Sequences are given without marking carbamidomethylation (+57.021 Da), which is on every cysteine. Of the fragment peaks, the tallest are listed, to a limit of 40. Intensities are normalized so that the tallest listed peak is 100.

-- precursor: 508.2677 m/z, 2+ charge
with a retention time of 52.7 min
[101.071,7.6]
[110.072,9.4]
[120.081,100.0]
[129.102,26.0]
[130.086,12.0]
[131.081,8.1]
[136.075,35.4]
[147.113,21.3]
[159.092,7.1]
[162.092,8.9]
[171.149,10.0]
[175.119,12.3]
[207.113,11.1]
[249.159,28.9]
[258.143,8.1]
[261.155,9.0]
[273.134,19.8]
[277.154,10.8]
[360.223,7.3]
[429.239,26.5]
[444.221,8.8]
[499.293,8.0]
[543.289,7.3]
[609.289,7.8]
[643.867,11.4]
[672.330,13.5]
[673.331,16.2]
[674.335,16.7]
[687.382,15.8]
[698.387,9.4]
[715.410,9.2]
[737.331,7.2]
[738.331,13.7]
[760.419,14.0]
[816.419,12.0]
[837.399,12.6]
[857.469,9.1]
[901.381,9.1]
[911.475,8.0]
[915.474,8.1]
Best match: NWQQVVNK
Match probability: 0.99
Modifications: none; Molecular formula: C45H70N14O13; Error: -3.8 ppm; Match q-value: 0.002; Neutral mass: 1014.521 Da; Residues whose order the peaks leave open: N1-W2, Q3-V5
Ions assigned: 147.11 y1; 261.16 y2; 360.22 y3; 715.41 y6; 129.10 y1-H2O; 130.09 y1-NH3; 698.39 y6-NH3; 273.13 a2; 101.07 Q immonium; 159.09 W immonium

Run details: The enzyme used for digestion was trypsin. Fragmentation was carried out by HCD.